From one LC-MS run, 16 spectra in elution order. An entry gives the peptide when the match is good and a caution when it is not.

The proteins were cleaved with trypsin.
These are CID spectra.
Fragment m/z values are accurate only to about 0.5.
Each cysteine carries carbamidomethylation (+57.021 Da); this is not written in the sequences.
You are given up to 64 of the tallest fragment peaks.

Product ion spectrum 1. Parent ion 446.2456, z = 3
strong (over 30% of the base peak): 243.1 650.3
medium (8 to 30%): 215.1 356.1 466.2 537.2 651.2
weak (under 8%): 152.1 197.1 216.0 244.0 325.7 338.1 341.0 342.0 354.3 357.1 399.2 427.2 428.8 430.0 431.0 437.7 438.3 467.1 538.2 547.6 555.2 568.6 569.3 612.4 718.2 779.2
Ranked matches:
1) AVAQLMAQKGYR selected as M+1 (30%)
Peaks accounted for: 338.1: y2 | 427.2: y7 2+ | 466.2: b5-NH3 | 467.1: b5-NH3 isotope

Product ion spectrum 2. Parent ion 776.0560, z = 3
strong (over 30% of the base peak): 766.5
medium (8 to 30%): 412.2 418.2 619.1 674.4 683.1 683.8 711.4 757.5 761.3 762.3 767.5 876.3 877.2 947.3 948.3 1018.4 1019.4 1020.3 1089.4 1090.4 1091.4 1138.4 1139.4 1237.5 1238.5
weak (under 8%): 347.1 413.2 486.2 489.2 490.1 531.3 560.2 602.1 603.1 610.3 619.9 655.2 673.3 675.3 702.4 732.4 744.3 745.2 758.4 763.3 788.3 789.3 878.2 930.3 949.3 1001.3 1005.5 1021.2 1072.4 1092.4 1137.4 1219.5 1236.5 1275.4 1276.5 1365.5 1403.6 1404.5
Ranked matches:
1) ITSRIFADGKM[Oxidation]WSYTYLEK selected as M+1 (30%)
2) SRTQLSALYEDSNIKEMSPR selected as M+1 (20%)
Peaks accounted for (top candidate): 619.1: b11 2+ or y9 2+ | 683.1: y10 2+ | 711.4: y11 2+ | 789.3: b7 | 1089.4: y8 or b10 | 1090.4: b18 2+

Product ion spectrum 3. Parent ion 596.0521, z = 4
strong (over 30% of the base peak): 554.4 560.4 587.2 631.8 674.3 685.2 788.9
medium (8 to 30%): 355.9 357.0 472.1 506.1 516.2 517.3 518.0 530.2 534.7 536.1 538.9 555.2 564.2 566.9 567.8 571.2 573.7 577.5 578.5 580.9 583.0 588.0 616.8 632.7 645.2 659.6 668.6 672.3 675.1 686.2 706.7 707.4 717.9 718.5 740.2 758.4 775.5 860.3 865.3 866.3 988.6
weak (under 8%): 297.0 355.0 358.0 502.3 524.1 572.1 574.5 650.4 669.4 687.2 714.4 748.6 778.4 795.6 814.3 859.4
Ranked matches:
1) QTMQVDEHARPQTTLEQLQK (90%)
Modified residues: none | Intensity explained: 32%
Peaks accounted for: 516.2: y4 | 560.4: y14 3+ | 571.2: b5-NH3 | 631.8: y16 3+ | 645.2: y5 | 674.3: y17 3+ | 685.2: b6-H2O | 686.2: b6-H2O isotope | 758.4: y6 | 775.5: y13 2+ | 814.3: b7-H2O | 859.4: y7 | 988.6: b17-H2O 2+

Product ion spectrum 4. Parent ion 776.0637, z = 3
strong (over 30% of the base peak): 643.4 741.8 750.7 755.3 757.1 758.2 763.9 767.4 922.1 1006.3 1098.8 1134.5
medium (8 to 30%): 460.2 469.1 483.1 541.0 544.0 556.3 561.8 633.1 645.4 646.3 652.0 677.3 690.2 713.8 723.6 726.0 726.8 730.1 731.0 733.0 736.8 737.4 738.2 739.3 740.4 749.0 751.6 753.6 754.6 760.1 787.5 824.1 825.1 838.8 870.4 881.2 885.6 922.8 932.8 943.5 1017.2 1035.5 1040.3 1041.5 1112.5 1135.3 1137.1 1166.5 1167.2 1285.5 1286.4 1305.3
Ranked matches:
1) NLSPAPASSSQGPPPQGPVSPGPAK selected as M+1 (40%)
2) N[Deamidated]LSPAPASSSQGPPPQGPVSPGPAK (5%)
Peaks accounted for (top candidate): 469.1: y5 | 483.1: b5 | 556.3: y6 | 633.1: b7-H2O | 643.4: y14 2+ | 738.2: b8 | 750.7: y16 2+ | 787.5: b17 2+ | 825.1: b9 | 885.6: b19 2+ | 922.1: y20 2+ | 1006.3: y22 2+ or b22 2+ | 1040.3: b11 | 1285.5: y14 | 1286.4: y14 isotope

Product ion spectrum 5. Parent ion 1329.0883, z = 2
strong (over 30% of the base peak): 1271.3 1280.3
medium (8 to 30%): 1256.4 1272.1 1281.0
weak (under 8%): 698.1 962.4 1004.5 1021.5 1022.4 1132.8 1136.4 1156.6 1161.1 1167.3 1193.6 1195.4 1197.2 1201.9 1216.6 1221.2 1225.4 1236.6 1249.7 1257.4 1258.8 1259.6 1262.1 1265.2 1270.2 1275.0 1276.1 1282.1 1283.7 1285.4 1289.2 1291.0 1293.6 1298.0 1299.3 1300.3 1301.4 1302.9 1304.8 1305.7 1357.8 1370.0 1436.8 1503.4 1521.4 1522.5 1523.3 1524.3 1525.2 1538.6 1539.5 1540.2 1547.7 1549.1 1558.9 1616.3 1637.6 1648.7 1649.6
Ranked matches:
1) RAGAEGSS[Phospho]NVFSMFDQTQIQEFK (45%)
2) RAGAEGS[Phospho]SNVFSMFDQTQIQEFK (35%)
Peaks accounted for (top candidate): 1004.5: y8-NH3 | 1021.5: y8 | 1136.4: y9 | 1156.6: b11 | 1225.4: b12-H2O | 1256.4: b22 2+ | 1280.3: parent-H3PO4 2+ | 1283.7: y10 | 1538.6: b15-H3PO4 | 1539.5: b15-H3PO4 isotope | 1648.7: y13 | 1649.6: y13 isotope

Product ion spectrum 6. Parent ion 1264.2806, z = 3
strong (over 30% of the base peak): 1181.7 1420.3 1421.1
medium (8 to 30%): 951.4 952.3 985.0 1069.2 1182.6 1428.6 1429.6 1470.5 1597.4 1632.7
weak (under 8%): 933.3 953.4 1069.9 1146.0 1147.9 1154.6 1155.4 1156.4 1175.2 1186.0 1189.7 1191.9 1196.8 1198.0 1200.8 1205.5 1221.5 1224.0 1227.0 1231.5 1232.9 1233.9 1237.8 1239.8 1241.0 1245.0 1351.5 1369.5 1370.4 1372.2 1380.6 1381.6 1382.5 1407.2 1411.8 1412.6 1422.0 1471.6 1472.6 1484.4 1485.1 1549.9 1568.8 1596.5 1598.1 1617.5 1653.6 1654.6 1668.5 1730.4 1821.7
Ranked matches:
1) GVSSPVAGPAQPPPWPQPAPWSQPAFYDSSEQIASR selected as M+1 (80%)
Peaks accounted for: 951.4: b11 | 952.3: b11 isotope | 985.0: y17 2+ | 1069.2: y19 2+ | 1155.4: y10 | 1181.7: y21 2+ | 1420.3: y25 2+ | 1428.6: b15 | 1429.6: b15 isotope | 1470.5: y13 | 1471.6: y13 isotope | 1632.7: y30 2+ | 1653.6: b17 | 1654.6: b17 isotope | 1730.4: y32 2+ | 1821.7: b19

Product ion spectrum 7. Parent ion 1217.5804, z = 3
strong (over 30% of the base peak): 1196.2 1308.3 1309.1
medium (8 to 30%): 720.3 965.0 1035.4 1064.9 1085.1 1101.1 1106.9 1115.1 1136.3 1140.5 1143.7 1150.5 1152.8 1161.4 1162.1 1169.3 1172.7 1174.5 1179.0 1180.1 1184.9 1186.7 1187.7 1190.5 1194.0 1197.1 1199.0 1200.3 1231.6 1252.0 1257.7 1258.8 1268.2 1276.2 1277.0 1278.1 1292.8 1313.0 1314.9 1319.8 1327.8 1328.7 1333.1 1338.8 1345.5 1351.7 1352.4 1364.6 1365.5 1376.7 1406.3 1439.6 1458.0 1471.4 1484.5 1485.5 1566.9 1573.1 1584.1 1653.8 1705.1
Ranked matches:
1) KIEFEQFLPM[Oxidation]MQAISNNKDQGGYEDFVEGLR selected as M+1 (20%)
2) KIEFEQFLPM[Oxidation]MQAISNN[Deamidated]KDQGGYEDFVEGLR (10%)
3) KIEFEQFLPM[Oxidation]MQAISN[Deamidated]NKDQGGYEDFVEGLR (10%)
4) KIEFEQFLPMM[Oxidation]QAISN[Deamidated]NKDQGGYEDFVEGLR (5%)
Peaks accounted for (top candidate): 720.3: y6 | 1035.4: b8 | 1196.2: b20-H2O 2+ | 1308.3: y23 2+ | 1364.6: y24 2+ | 1484.5: y13 | 1566.9: y27 2+ | 1705.1: y29 2+

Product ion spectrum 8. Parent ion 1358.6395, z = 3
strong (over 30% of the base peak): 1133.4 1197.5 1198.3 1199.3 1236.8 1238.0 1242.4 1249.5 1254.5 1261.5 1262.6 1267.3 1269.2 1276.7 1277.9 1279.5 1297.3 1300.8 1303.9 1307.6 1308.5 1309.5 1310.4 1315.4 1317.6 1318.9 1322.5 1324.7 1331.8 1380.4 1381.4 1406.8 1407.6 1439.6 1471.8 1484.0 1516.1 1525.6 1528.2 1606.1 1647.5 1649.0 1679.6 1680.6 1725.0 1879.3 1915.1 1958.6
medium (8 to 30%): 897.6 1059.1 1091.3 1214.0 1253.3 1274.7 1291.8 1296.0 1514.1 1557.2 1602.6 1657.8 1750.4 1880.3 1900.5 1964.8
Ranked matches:
1) ADDTFEALRIEPFSSPPELPDVMKPQDSGGSAN[Deamidated]EQAVQ (45%)
2) ADDTFEALRIEPFSSPPELPDVMKPQDSGGSANEQ[Deamidated]AVQ (40%)
Peaks accounted for (top candidate): 1198.3: y23 2+ | 1214.0: b22 2+ | 1253.3: b35 3+ | 1261.5: b11 | 1279.5: b23 2+ | 1291.8: y13 | 1407.6: y27 2+ | 1471.8: y28 2+ | 1514.1: b27 2+ | 1528.2: y29 2+ | 1557.2: b28 2+ | 1606.1: y30 2+ | 1647.5: y16 | 1657.8: b31 2+ | 1679.6: b15 | 1680.6: b15 isotope | 1879.3: b35 2+ | 1915.1: b36 2+ | 1964.8: b37 2+

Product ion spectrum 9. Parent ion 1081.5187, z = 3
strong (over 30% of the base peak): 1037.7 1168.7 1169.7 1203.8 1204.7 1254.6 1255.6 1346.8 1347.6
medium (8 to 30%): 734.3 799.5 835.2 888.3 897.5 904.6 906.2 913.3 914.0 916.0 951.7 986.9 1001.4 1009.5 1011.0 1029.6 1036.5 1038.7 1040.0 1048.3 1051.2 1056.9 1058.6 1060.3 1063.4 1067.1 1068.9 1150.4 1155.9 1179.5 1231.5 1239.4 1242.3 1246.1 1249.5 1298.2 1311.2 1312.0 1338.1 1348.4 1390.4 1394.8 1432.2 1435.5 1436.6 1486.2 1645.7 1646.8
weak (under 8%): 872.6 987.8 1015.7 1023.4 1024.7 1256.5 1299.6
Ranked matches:
1) DTYGIALTAYVNEAQEQTSFYHTFSSAVK selected as M+1 (80%)
Peaks accounted for: 734.3: b7 | 835.2: b8 | 916.0: y16 2+ | 1037.7: y18 2+ | 1168.7: b11 or y20 2+ | 1203.8: y21 2+ | 1254.6: y22 2+ | 1311.2: y23 2+ | 1346.8: y24 2+ | 1432.2: y26 2+

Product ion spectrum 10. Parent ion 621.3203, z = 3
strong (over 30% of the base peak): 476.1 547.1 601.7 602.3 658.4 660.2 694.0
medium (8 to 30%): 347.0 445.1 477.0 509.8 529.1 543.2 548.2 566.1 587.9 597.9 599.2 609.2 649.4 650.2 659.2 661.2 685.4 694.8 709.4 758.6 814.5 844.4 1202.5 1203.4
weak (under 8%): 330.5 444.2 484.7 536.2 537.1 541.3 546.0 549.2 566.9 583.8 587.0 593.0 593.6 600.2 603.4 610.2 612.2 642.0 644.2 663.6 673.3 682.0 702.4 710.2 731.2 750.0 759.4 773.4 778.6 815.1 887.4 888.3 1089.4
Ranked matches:
1) FSPLTANLMNLLAEN[Deamidated]GR (90%)
Modified residues: deamidation on N15 | Intensity explained: 72%
Peaks accounted for: 330.5: y6 2+ | 347.0: y3 | 444.2: y8 2+ | 445.1: b4 | 476.1: y4 | 477.0: y4 isotope | 509.8: y9 2+ | 529.1: y5-H2O | 536.2: b10-H2O 2+ | 546.0: b5 | 547.1: y5 | 548.2: y5 isotope | 566.1: y10 2+ | 599.2: b6-H2O | 600.2: b6-H2O isotope | 602.3: b11 2+ | 649.4: b12-H2O 2+ | 658.4: b12 2+ | 660.2: y6 | 661.2: y6 isotope | 694.0: b13 2+ | 709.4: y13 2+ | 731.2: b7 | 758.6: b14 2+ | 773.4: y7 | 814.5: y15 2+ | 844.4: b8 or b16 2+ | 887.4: y8 | 1089.4: b10 | 1202.5: b11 | 1203.4: b11 isotope

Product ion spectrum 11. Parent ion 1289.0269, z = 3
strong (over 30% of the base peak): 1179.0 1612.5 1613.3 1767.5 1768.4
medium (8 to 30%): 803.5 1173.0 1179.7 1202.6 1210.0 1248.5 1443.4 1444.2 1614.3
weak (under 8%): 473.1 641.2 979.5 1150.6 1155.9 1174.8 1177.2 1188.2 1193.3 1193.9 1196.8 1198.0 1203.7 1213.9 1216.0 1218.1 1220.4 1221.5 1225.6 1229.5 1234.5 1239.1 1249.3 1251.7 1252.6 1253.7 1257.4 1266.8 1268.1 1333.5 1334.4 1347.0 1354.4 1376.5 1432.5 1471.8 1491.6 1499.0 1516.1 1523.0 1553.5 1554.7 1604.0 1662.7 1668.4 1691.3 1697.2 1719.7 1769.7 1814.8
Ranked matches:
1) TSAAPGGVPLQPQDLEFTKLPNGLVIASLEN[Deamidated]YAPLSR (35%)
2) TSAAPGGVPLQPQDLEFTKLPNGLVIASLENYAPLSR selected as M+1 (25%)
3) TSAAPGGVPLQPQDLEFTKLPN[Deamidated]GLVIASLENYAPLSR (15%)
Peaks accounted for (top candidate): 641.2: b8 | 979.5: b11 | 1150.6: y10 | 1173.0: y33-H2O 3+ | 1179.0: y33 3+ | 1202.6: y34 3+ | 1221.5: y11 | 1443.4: y26 2+ | 1612.5: y29 2+ | 1697.2: b33 2+ | 1768.4: y33 2+ | 1814.8: y17

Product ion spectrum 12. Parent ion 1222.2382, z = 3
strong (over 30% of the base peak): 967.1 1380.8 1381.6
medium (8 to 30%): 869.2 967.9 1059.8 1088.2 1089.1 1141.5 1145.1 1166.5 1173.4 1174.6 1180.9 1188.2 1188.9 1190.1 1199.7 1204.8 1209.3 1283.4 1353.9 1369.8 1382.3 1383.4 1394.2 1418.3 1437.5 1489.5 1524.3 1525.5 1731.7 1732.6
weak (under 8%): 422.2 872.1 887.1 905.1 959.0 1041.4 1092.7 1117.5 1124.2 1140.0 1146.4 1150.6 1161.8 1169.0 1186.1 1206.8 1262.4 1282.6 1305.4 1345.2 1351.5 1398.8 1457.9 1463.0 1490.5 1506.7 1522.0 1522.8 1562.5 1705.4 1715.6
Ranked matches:
1) SMIDNETLPVEFLGGQPLCMNQYYQILSSCR selected as M+1 (60%)
Peaks accounted for: 422.2: y3 | 967.1: y15 2+ | 1059.8: y17 2+ | 1088.2: y18 2+ | 1209.3: y20-H2O 2+ | 1282.6: y21 2+ | 1380.8: y23 2+ | 1437.5: y24 2+ | 1489.5: b13 | 1490.5: b13 isotope | 1522.0: b26 2+ | 1731.7: b16 | 1732.6: b16 isotope

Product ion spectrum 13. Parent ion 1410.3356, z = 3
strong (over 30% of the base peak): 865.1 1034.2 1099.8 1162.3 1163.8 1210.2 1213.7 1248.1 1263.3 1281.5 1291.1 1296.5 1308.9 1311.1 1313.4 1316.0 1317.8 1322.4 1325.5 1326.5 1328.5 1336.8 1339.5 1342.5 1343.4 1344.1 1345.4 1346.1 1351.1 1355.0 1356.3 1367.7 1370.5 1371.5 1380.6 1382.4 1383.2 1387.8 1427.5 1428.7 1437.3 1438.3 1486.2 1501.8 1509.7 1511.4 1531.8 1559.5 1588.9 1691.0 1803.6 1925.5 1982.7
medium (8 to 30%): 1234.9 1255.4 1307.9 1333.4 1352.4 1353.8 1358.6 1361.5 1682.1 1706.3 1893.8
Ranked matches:
1) NPVYEDFNFTEAPMFTQPLVN[Deamidated]TYAIAGYNATLNCSVR (40%)
2) NPVYEDFNFTEAPMFTQPLVNTYAIAGYNATLNCSVR selected as M+1 (15%)
Peaks accounted for (top candidate): 865.1: b7 | 1034.2: y9 | 1099.8: y20 2+ | 1163.8: y21 2+ | 1325.5: y12 | 1326.5: y12 isotope | 1356.3: b11 | 1427.5: b12 | 1437.3: y26 2+ | 1438.3: y13 | 1501.8: y27 2+ | 1509.7: y14 | 1691.0: b30 2+

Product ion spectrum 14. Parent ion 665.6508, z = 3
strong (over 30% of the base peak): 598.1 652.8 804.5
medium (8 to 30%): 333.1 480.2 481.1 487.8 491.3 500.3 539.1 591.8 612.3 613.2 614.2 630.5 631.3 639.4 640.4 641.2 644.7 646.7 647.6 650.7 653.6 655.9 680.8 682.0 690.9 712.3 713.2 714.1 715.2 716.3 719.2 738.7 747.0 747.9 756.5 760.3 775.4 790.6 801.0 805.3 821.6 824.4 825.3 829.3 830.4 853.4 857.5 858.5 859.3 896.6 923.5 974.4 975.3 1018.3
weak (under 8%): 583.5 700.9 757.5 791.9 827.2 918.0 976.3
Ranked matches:
1) YDSSFRYTGSPDSLRSR selected as M+1 (40%)
Peaks accounted for: 487.8: y9 2+ | 830.4: y7 | 974.4: y9

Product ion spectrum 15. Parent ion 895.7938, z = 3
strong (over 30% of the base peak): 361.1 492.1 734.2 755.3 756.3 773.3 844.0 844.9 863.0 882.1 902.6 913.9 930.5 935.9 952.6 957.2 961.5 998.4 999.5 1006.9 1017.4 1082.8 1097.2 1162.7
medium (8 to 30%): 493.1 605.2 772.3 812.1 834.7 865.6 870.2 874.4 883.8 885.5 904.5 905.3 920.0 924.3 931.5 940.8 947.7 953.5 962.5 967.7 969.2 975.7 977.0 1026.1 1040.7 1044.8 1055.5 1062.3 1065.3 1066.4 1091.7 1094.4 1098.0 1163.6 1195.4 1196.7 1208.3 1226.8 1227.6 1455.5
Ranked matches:
1) FN[Deamidated]IQGLVIIGGFEAYTGGLELMEGR (25%)
2) FNIQ[Deamidated]GLVIIGGFEAYTGGLELMEGR (10%)
Peaks accounted for (top candidate): 361.1: y3 | 492.1: y4 | 493.1: y4 isotope | 605.2: y5 | 734.2: y6 | 755.3: b7-H2O | 773.3: b7 | 844.0: y16 2+ | 863.0: b16 2+ | 904.5: y8 | 920.0: b18 2+ | 957.2: y18 2+ | 961.5: y9 | 962.5: y9 isotope | 1006.9: y19 2+ | 1062.3: y10 | 1091.7: y21 2+ | 1227.6: b23 2+

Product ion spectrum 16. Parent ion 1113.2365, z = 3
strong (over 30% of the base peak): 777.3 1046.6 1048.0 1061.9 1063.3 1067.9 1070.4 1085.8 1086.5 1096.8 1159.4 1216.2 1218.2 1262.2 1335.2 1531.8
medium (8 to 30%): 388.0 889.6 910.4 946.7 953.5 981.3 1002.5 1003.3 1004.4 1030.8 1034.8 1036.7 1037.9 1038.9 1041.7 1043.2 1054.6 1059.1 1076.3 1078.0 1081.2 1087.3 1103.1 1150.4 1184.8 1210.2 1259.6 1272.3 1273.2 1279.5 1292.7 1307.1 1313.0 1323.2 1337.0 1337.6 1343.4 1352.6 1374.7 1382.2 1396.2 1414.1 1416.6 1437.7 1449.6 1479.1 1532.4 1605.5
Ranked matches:
1) QFEMEELILELAAQVLEDKGVGFGLVDSEK selected as M+1 (50%)
Peaks accounted for: 777.3: b6-NH3 | 910.4: y17 2+ | 981.3: y19 2+ | 1002.5: b8-H2O | 1037.9: y20 2+ | 1070.4: y29 3+ | 1150.4: y22-H2O 2+ | 1159.4: y22 2+ | 1184.8: b21-H2O 2+ | 1272.3: y24 2+ | 1337.0: y25 2+